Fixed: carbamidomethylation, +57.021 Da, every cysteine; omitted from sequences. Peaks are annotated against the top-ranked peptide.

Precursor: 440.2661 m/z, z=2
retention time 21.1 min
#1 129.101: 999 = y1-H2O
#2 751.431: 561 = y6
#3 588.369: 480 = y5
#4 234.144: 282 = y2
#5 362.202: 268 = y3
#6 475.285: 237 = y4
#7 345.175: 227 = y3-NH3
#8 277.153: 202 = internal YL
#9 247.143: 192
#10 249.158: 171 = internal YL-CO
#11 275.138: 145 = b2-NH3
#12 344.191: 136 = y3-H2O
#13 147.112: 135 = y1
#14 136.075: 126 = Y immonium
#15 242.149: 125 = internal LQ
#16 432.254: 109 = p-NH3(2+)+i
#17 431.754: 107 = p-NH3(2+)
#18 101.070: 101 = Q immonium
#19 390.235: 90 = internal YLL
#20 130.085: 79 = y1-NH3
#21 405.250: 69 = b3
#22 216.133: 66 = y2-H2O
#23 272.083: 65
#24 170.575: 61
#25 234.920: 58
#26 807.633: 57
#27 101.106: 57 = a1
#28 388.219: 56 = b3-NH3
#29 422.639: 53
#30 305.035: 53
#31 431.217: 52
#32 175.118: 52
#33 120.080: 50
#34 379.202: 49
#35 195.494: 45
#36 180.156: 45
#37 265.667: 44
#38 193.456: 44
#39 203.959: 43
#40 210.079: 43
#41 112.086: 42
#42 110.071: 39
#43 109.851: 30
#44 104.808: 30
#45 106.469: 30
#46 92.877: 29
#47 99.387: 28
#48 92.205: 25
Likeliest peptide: KYLLQSK, almost certain
Modified residues: none
Precursor error: -5.6 ppm
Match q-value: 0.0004
Source protein: Uncharacterized membrane-associated proteinn (Fjoh_1453, A5FJY7)
Location: 117-123
Taxon: Flavobacterium johnsoniae
Measured neutral mass: 878.518 Da
Order not shown by the fragments: none

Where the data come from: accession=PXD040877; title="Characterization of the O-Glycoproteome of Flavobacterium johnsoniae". Species of origin: Flavobacterium johnsoniae UW101. Sample details: strain: UW101; material: soluble fraction; extract: SDS-PAGE gel bands, trypsin digest. Digested with trypsin. The instrument was Orbitrap Fusion Lumos.